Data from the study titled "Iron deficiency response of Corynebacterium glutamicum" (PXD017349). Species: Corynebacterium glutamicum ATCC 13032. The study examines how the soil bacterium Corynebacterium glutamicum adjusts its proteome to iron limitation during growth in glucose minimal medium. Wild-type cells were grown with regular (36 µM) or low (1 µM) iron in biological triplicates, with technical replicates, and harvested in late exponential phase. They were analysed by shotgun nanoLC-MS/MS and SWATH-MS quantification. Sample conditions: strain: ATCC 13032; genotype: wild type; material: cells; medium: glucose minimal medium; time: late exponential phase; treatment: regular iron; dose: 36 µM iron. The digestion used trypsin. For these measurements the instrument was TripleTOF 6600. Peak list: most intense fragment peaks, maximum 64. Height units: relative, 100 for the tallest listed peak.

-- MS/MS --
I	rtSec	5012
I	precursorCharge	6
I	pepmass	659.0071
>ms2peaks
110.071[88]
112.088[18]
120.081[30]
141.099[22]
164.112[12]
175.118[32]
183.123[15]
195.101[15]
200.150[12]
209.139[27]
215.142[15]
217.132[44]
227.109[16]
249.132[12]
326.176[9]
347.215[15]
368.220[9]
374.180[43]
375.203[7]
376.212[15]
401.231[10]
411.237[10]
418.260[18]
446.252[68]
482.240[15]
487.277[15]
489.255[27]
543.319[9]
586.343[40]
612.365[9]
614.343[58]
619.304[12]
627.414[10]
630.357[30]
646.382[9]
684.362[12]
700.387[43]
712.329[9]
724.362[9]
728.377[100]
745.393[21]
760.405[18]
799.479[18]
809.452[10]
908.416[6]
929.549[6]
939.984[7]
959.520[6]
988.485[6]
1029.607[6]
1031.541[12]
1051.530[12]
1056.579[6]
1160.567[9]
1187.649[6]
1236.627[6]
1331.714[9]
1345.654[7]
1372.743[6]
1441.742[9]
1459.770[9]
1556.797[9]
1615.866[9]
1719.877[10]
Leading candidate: RAFAPANVPFELLHVDTGHNFPEVLEFRDNLVER [0.60]
Precursor neutral mass: 3947.999 Da
Explained peaks:
immonium H: 110.07
immonium R-17: 112.09
immonium F: 120.08
y1: 175.12
a2: 200.15
a3: 347.22
a4: 418.26
b4: 446.25
a6: 586.34
b6: 614.34
y5: 630.36
a7: 700.39
b7: 728.38
y6: 745.39
b8-18: 809.45
b17^2: 939.98
b18-18^2: 959.52
y8-17: 1031.54
y9-17: 1160.57
y11-17: 1372.74
y13: 1615.87